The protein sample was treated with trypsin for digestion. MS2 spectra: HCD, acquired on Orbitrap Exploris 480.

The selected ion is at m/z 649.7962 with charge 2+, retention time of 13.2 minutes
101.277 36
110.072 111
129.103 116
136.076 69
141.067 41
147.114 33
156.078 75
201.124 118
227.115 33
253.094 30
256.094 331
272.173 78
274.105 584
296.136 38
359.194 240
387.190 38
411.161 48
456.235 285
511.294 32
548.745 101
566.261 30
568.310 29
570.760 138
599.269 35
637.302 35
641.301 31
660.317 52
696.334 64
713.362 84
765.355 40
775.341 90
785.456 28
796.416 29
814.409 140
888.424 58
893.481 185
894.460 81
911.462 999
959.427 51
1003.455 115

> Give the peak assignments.
110.072 (Imm-H); 141.067 (b2-H2O+); 272.173 (y2+); 296.136 (b3+); 411.161 (b4+); 570.760 (y9++); 599.269 (y10++); 660.317 (y5+); 775.341 (y6+); 888.424 (y7+); 1003.455 (y8+)

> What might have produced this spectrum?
{"TGHDIDMQEPR": "99%"}

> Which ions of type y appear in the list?
y2, y5, y6, y7, y8, y9 and y10.